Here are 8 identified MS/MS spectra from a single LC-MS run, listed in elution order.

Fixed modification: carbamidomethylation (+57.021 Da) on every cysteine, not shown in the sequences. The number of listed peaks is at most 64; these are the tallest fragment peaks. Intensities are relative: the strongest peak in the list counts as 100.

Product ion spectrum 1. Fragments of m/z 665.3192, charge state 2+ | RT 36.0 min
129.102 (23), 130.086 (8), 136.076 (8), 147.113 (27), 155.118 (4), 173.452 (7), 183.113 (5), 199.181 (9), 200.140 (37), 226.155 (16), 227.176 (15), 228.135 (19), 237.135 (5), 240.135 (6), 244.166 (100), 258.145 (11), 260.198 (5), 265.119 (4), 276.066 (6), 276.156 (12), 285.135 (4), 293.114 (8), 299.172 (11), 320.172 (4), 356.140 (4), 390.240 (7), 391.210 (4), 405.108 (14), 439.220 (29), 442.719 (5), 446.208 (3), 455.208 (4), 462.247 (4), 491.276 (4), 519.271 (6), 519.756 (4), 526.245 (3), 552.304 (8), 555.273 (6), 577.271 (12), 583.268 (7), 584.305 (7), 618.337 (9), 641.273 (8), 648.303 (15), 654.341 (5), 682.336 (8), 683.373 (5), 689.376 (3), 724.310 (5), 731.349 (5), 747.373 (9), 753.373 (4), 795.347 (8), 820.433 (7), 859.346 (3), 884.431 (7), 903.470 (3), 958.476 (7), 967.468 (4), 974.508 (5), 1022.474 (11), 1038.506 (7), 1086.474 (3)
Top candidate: NIAM[Oxidation]HVAAM[Oxidation]DPK (0.99)
Share of listed intensity explained: 63% | Backbone bonds with an ion: 8 of 11 | Neutral mass: 1328.624 Da
Ions assigned:
129.102 23 y1-H2O
130.086 8 y1-NH3
136.076 8 unknown
147.113 27 y1
155.118 4 unknown
173.452 7 unknown
183.113 5 unknown
199.181 9 unknown
200.140 37 a2
226.155 16 y2-H2O
227.176 15 unknown
228.135 19 b2
237.135 5 internal HV
240.135 6 unknown
244.166 100 y2
258.145 11 unknown
260.198 5 unknown
265.119 4 unknown
276.066 6 unknown
276.156 12 unknown
285.135 4 unknown
293.114 8 unknown
299.172 11 b3
320.172 4 unknown
356.140 4 internal AM[Oxidation]H
390.240 7 unknown
391.210 4 unknown
405.108 14 unknown
439.220 29 unknown
442.719 5 y8 2+
446.208 3 b4
455.208 4 internal AM[Oxidation]HV
462.247 4 unknown
491.276 4 unknown
519.271 6 b5-CH4SO
519.756 4 unknown
526.245 3 unknown
552.304 8 unknown
555.273 6 a5
577.271 12 y5
583.268 7 b5
584.305 7 y6-CH4SO
618.337 9 b6-CH4SO
641.273 8 unknown
648.303 15 y6
654.341 5 a6
682.336 8 b6
683.373 5 y7-CH4SO
689.376 3 b7-CH4SO
724.310 5 unknown
731.349 5 unknown
747.373 9 y7
753.373 4 b7
795.347 8 unknown
820.433 7 y8-CH4SO
859.346 3 unknown
884.431 7 y8
903.470 3 unknown
958.476 7 unknown
967.468 4 y9-CH4SO
974.508 5 unknown
1022.474 11 b10-CH4SO
1038.506 7 y10-CH4SO
1086.474 3 b10

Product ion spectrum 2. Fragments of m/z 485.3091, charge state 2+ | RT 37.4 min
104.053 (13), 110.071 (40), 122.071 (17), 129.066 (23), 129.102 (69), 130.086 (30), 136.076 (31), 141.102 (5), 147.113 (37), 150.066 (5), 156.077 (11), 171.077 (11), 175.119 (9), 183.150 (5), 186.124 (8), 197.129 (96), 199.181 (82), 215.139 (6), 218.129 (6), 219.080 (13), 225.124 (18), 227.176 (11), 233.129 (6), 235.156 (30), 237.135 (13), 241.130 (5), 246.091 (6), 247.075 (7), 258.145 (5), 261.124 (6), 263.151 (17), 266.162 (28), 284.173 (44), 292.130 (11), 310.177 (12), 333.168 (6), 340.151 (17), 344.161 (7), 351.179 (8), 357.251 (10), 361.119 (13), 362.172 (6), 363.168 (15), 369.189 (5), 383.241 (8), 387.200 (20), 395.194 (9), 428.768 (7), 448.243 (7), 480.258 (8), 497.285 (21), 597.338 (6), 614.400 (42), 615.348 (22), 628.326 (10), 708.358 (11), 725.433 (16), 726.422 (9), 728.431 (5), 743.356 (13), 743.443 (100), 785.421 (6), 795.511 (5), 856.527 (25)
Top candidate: LIETRPIK (0.99)
Share of listed intensity explained: 40% | Backbone bonds with an ion: 5 of 7 | Neutral mass: 968.604 Da
Ions assigned:
104.053 13 unknown
110.071 40 unknown
122.071 17 unknown
129.066 23 unknown
129.102 69 y1-H2O
130.086 30 y1-NH3
136.076 31 unknown
141.102 5 unknown
147.113 37 y1
150.066 5 unknown
156.077 11 unknown
171.077 11 unknown
175.119 9 unknown
183.150 5 unknown
186.124 8 unknown
197.129 96 unknown
199.181 82 a2
215.139 6 unknown
218.129 6 unknown
219.080 13 unknown
225.124 18 unknown
227.176 11 b2
233.129 6 unknown
235.156 30 unknown
237.135 13 unknown
241.130 5 unknown
246.091 6 unknown
247.075 7 unknown
258.145 5 unknown
261.124 6 unknown
263.151 17 unknown
266.162 28 unknown
284.173 44 unknown
292.130 11 unknown
310.177 12 unknown
333.168 6 unknown
340.151 17 unknown
344.161 7 unknown
351.179 8 unknown
357.251 10 y3
361.119 13 unknown
362.172 6 unknown
363.168 15 unknown
369.189 5 internal ETR-H2O
383.241 8 unknown
387.200 20 internal ETR
395.194 9 unknown
428.768 7 y7 2+
448.243 7 unknown
480.258 8 unknown
497.285 21 unknown
597.338 6 unknown
614.400 42 y5
615.348 22 unknown
628.326 10 unknown
708.358 11 unknown
725.433 16 y6-H2O
726.422 9 y6-NH3
728.431 5 unknown
743.356 13 unknown
743.443 100 y6
785.421 6 unknown
795.511 5 unknown
856.527 25 y7

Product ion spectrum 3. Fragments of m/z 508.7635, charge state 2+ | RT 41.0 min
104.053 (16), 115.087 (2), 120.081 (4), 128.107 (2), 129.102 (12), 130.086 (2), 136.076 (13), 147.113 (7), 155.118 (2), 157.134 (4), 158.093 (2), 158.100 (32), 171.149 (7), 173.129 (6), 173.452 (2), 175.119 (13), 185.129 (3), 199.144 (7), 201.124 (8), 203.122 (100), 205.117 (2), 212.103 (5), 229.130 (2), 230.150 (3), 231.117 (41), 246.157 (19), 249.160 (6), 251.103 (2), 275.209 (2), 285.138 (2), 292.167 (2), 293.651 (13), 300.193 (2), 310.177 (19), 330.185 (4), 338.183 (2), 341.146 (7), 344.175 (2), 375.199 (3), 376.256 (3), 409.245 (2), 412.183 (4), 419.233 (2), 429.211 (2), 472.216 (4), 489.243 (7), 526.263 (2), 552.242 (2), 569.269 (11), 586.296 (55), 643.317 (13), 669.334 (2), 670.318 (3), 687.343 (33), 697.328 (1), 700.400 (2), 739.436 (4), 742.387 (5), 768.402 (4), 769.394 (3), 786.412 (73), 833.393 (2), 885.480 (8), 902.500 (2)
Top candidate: MVVTPNEAR (0.99)
Share of listed intensity explained: 73% | Backbone bonds with an ion: 8 of 8 | Neutral mass: 1015.512 Da
Ions assigned:
104.053 16 immonium M
115.087 2 unknown
120.081 4 unknown
128.107 2 unknown
129.102 12 unknown
130.086 2 unknown
136.076 13 unknown
147.113 7 unknown
155.118 2 unknown
157.134 4 unknown
158.093 2 y1-NH3
158.100 32 unknown
171.149 7 internal VV-CO
173.129 6 internal VT-CO
173.452 2 unknown
175.119 13 y1
185.129 3 unknown
199.144 7 internal VV
201.124 8 internal VT
203.122 100 a2
205.117 2 unknown
212.103 5 internal PN
229.130 2 y2-NH3
230.150 3 unknown
231.117 41 b2
246.157 19 y2
249.160 6 unknown
251.103 2 unknown
275.209 2 unknown
285.138 2 y5-NH3 2+
292.167 2 unknown
293.651 13 y5 2+
300.193 2 internal VVT
310.177 19 unknown
330.185 4 b3
338.183 2 unknown
341.146 7 internal PNE
344.175 2 y6 2+
375.199 3 y3
376.256 3 unknown
409.245 2 unknown
412.183 4 internal PNEA
419.233 2 unknown
429.211 2 unknown
472.216 4 y4-NH3
489.243 7 y4
526.263 2 unknown
552.242 2 unknown
569.269 11 y5-NH3
586.296 55 y5
643.317 13 unknown
669.334 2 y6-H2O
670.318 3 y6-NH3
687.343 33 y6
697.328 1 unknown
700.400 2 unknown
739.436 4 unknown
742.387 5 unknown
768.402 4 y7-H2O
769.394 3 unknown
786.412 73 y7
833.393 2 unknown
885.480 8 y8
902.500 2 unknown

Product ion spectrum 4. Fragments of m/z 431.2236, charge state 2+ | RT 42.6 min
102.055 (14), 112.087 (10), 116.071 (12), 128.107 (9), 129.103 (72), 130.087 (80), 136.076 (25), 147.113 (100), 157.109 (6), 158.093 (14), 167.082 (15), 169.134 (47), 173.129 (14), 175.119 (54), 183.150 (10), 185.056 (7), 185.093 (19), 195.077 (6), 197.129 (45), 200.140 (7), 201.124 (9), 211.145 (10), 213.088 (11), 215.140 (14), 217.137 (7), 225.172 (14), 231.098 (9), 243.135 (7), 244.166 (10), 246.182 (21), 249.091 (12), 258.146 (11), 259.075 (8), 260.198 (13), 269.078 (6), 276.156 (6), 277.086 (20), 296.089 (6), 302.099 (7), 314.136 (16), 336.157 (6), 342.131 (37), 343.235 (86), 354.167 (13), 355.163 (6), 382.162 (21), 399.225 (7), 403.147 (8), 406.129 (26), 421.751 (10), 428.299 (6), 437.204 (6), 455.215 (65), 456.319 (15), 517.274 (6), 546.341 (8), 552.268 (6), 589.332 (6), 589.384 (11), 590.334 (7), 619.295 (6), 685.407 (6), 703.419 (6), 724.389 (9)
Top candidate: M[Oxidation]EELPVK (0.99)
Share of listed intensity explained: 50% | Backbone bonds with an ion: 5 of 6 | Neutral mass: 860.433 Da
Ions assigned:
102.055 14 immonium E
112.087 10 unknown
116.071 12 unknown
128.107 9 unknown
129.103 72 y1-H2O
130.087 80 y1-NH3
136.076 25 unknown
147.113 100 y1
157.109 6 unknown
158.093 14 unknown
167.082 15 unknown
169.134 47 unknown
173.129 14 unknown
175.119 54 unknown
183.150 10 unknown
185.056 7 unknown
185.093 19 unknown
195.077 6 unknown
197.129 45 unknown
200.140 7 unknown
201.124 9 unknown
211.145 10 unknown
213.088 11 b2-CH4SO
215.140 14 unknown
217.137 7 unknown
225.172 14 unknown
231.098 9 unknown
243.135 7 unknown
244.166 10 unknown
246.182 21 y2
249.091 12 a2
258.146 11 unknown
259.075 8 b2-H2O
260.198 13 unknown
269.078 6 unknown
276.156 6 unknown
277.086 20 b2
296.089 6 unknown
302.099 7 unknown
314.136 16 unknown
336.157 6 unknown
342.131 37 b3-CH4SO
343.235 86 y3
354.167 13 unknown
355.163 6 unknown
382.162 21 unknown
399.225 7 prec-CH4SO 2+
403.147 8 unknown
406.129 26 b3
421.751 10 unknown
428.299 6 unknown
437.204 6 unknown
455.215 65 b4-CH4SO
456.319 15 y4
517.274 6 unknown
546.341 8 unknown
552.268 6 b5-CH4SO
589.332 6 unknown
589.384 11 unknown
590.334 7 unknown
619.295 6 unknown
685.407 6 unknown
703.419 6 unknown
724.389 9 unknown

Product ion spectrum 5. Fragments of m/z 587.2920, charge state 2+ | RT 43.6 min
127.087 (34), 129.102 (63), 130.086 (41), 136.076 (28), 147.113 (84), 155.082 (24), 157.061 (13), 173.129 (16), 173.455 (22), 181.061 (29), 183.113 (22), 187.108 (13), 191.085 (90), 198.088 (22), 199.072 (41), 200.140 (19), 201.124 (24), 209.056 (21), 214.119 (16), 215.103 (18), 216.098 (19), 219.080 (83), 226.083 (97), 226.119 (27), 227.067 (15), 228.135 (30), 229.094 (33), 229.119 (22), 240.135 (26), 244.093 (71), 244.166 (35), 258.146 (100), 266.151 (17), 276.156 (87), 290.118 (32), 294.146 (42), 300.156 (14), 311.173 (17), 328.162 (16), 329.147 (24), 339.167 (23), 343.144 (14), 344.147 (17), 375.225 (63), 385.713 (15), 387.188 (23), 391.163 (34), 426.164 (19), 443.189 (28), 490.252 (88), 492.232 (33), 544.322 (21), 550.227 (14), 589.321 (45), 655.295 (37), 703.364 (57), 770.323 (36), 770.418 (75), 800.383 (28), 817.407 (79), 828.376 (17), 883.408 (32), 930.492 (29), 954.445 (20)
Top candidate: ENLNNVDVEK (0.99)
Share of listed intensity explained: 54% | Backbone bonds with an ion: 8 of 9 | Neutral mass: 1172.569 Da
Ions assigned:
127.087 34 unknown
129.102 63 y1-H2O
130.086 41 y1-NH3
136.076 28 unknown
147.113 84 y1
155.082 24 unknown
157.061 13 unknown
173.129 16 unknown
173.455 22 unknown
181.061 29 unknown
183.113 22 unknown
187.108 13 internal VD-CO
191.085 90 unknown
198.088 22 unknown
199.072 41 unknown
200.140 19 internal NL-CO
201.124 24 internal VE-CO
209.056 21 unknown
214.119 16 internal NV
215.103 18 internal VD
216.098 19 a2
219.080 83 unknown
226.083 97 b2-H2O
226.119 27 unknown
227.067 15 b2-NH3
228.135 30 internal NL
229.094 33 internal NN
229.119 22 internal VE
240.135 26 unknown
244.093 71 b2
244.166 35 unknown
258.146 100 y2-H2O
266.151 17 unknown
276.156 87 y2
290.118 32 unknown
294.146 42 unknown
300.156 14 unknown
311.173 17 unknown
328.162 16 internal NNV
329.147 24 internal NVD
339.167 23 b3-H2O
343.144 14 unknown
344.147 17 internal DVE
375.225 63 y3
385.713 15 unknown
387.188 23 unknown
391.163 34 unknown
426.164 19 unknown
443.189 28 internal NNVD
490.252 88 y4
492.232 33 unknown
544.322 21 unknown
550.227 14 unknown
589.321 45 y5
655.295 37 unknown
703.364 57 y6
770.323 36 unknown
770.418 75 unknown
800.383 28 y7-NH3
817.407 79 y7
828.376 17 unknown
883.408 32 unknown
930.492 29 y8
954.445 20 unknown
Probable second peptide in the scan: M[Oxidation]AALDYSEEK (2+, m/z 586.76): 219.08 b2; 290.12 b3; 492.23 y4; 655.30 y5; 770.32 y6; 883.41 y7; 954.45 y8

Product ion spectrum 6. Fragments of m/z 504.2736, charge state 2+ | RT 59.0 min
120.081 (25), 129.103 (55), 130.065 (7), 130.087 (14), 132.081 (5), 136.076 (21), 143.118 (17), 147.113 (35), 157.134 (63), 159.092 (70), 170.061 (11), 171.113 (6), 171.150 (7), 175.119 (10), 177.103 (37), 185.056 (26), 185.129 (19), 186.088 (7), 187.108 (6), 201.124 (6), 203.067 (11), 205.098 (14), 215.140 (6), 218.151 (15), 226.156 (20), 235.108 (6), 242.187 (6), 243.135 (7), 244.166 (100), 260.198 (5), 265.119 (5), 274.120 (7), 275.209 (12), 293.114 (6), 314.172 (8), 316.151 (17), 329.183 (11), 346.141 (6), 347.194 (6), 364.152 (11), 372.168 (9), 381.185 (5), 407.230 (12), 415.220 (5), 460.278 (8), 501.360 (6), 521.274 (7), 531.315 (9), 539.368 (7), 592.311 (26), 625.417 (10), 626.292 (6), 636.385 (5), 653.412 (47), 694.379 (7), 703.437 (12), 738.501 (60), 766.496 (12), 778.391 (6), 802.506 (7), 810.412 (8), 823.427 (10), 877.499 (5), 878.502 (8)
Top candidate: AIEYALEAK (0.99)
Share of listed intensity explained: 30% | Backbone bonds with an ion: 7 of 8 | Neutral mass: 1006.533 Da
Ions assigned:
120.081 25 unknown
129.103 55 y1-H2O
130.065 7 unknown
130.087 14 y1-NH3
132.081 5 unknown
136.076 21 immonium Y
143.118 17 unknown
147.113 35 y1
157.134 63 a2
159.092 70 unknown
170.061 11 unknown
171.113 6 unknown
171.150 7 unknown
175.119 10 unknown
177.103 37 unknown
185.056 26 unknown
185.129 19 b2
186.088 7 unknown
187.108 6 unknown
201.124 6 y2-NH3
203.067 11 unknown
205.098 14 unknown
215.140 6 unknown
218.151 15 y2
226.156 20 unknown
235.108 6 unknown
242.187 6 unknown
243.135 7 unknown
244.166 100 unknown
260.198 5 unknown
265.119 5 unknown
274.120 7 unknown
275.209 12 unknown
293.114 6 unknown
314.172 8 b3
316.151 17 unknown
329.183 11 y3-H2O
346.141 6 internal EYA-H2O
347.194 6 y3
364.152 11 internal EYA
372.168 9 unknown
381.185 5 unknown
407.230 12 unknown
415.220 5 unknown
460.278 8 y4
501.360 6 unknown
521.274 7 unknown
531.315 9 y5
539.368 7 unknown
592.311 26 unknown
625.417 10 unknown
626.292 6 unknown
636.385 5 unknown
653.412 47 unknown
694.379 7 y6
703.437 12 unknown
738.501 60 unknown
766.496 12 unknown
778.391 6 unknown
802.506 7 unknown
810.412 8 unknown
823.427 10 y7
877.499 5 unknown
878.502 8 unknown
Probable second peptide in the scan: DDWANYPK (2+, m/z 504.73): 244.17 y2; 407.23 y3; 521.27 y4; 592.31 y5; 778.39 y6

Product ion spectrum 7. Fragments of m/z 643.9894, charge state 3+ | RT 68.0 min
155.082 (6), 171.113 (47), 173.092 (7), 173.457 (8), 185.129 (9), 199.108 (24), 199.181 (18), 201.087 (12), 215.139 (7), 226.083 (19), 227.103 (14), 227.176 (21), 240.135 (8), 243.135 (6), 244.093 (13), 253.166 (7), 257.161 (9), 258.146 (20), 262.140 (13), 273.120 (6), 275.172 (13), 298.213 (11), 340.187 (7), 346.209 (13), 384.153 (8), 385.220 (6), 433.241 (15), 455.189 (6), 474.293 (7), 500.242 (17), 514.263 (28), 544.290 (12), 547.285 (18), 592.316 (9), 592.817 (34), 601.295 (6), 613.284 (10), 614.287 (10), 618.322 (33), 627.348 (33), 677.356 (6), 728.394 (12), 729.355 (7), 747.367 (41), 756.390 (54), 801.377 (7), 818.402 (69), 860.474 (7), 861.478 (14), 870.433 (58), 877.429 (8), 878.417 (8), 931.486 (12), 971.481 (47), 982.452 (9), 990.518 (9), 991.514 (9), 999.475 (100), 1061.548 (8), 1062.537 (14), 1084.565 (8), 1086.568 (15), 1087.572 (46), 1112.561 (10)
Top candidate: LRDELENELAEANSAQK (0.99)
Share of listed intensity explained: 64% | Backbone bonds with an ion: 13 of 16 | Neutral mass: 1928.946 Da
Ions assigned:
155.082 6 unknown
171.113 47 unknown
173.092 7 internal AE-CO
173.457 8 unknown
185.129 9 internal LA
199.108 24 unknown
199.181 18 unknown
201.087 12 internal AE
215.139 7 internal EL-CO
226.083 19 internal EN-H2O
227.103 14 unknown
227.176 21 unknown
240.135 8 unknown
243.135 6 internal EL
244.093 13 internal EN
253.166 7 b2-NH3
257.161 9 y2-H2O
258.146 20 y2-NH3
262.140 13 unknown
273.120 6 internal ANS
275.172 13 y2
298.213 11 unknown
340.187 7 unknown
346.209 13 y3
384.153 8 unknown
385.220 6 b3
433.241 15 y4
455.189 6 unknown
474.293 7 unknown
500.242 17 b8 2+
514.263 28 b4
544.290 12 unknown
547.285 18 y5
592.316 9 unknown
592.817 34 unknown
601.295 6 y6-NH3
613.284 10 unknown
614.287 10 unknown
618.322 33 y6
627.348 33 b5
677.356 6 unknown
728.394 12 a6
729.355 7 y7-H2O
747.367 41 y7
756.390 54 b6
801.377 7 y8-NH3
818.402 69 y8
860.474 7 unknown
861.478 14 unknown
870.433 58 b7
877.429 8 unknown
878.417 8 unknown
931.486 12 y9
971.481 47 a8
982.452 9 b8-NH3
990.518 9 unknown
991.514 9 unknown
999.475 100 b8
1061.548 8 unknown
1062.537 14 unknown
1084.565 8 a9
1086.568 15 unknown
1087.572 46 unknown
1112.561 10 b9

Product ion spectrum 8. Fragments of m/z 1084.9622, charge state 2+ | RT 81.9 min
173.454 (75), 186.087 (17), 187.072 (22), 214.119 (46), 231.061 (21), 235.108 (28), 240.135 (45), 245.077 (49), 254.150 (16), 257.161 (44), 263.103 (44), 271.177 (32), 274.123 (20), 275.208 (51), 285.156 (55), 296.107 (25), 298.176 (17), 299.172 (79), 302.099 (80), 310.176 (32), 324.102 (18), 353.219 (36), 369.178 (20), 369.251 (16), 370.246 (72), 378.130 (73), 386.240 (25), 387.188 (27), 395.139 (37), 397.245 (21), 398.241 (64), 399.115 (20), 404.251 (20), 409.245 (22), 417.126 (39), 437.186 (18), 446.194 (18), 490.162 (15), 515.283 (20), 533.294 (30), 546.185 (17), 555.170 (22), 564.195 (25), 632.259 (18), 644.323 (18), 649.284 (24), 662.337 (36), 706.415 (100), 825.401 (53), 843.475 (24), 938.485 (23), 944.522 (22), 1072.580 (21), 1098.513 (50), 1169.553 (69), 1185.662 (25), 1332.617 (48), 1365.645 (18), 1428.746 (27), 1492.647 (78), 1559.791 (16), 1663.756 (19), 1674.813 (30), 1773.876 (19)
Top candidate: FDDEGICYACLYEEEKK (0.99)
Share of listed intensity explained: 43% | Backbone bonds with an ion: 13 of 16 | Neutral mass: 2167.910 Da
Ions assigned:
173.454 75 unknown
186.087 17 unknown
187.072 22 unknown
214.119 46 unknown
231.061 21 unknown
235.108 28 a2
240.135 45 unknown
245.077 49 unknown
254.150 16 unknown
257.161 44 unknown
263.103 44 b2
271.177 32 unknown
274.123 20 unknown
275.208 51 y2
285.156 55 unknown
296.107 25 unknown
298.176 17 unknown
299.172 79 unknown
302.099 80 internal DEG
310.176 32 unknown
324.102 18 unknown
353.219 36 unknown
369.178 20 internal EEK-H2O
369.251 16 unknown
370.246 72 unknown
378.130 73 b3
386.240 25 y3-H2O
387.188 27 internal EEK
395.139 37 internal CYA
397.245 21 unknown
398.241 64 unknown
399.115 20 unknown
404.251 20 y3
409.245 22 unknown
417.126 39 internal DDEG
437.186 18 internal ICY
446.194 18 unknown
490.162 15 unknown
515.283 20 y4-H2O
533.294 30 y4
546.185 17 b5-H2O
555.170 22 internal CYAC
564.195 25 b5
632.259 18 unknown
644.323 18 y5-H2O
649.284 24 unknown
662.337 36 y5
706.415 100 unknown
825.401 53 y6
843.475 24 unknown
938.485 23 y7
944.522 22 unknown
1072.580 21 unknown
1098.513 50 y8
1169.553 69 y9
1185.662 25 unknown
1332.617 48 y10
1365.645 18 unknown
1428.746 27 unknown
1492.647 78 y11
1559.791 16 unknown
1663.756 19 unknown
1674.813 30 unknown
1773.876 19 unknown

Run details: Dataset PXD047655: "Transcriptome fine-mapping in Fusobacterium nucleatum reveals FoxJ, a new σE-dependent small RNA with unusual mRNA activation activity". Species of origin: Fusobacterium nucleatum subsp. nucleatum ATCC 23726. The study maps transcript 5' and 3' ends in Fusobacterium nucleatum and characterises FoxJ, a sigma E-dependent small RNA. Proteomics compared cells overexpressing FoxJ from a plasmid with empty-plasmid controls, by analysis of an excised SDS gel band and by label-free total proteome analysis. Conditions of this sample: strain: ATCC 23726; material: cells; genome: NZ_CP028109.1. Digestion of the proteins employed trypsin. Note that the data were acquired on Orbitrap Fusion with HCD fragmentation.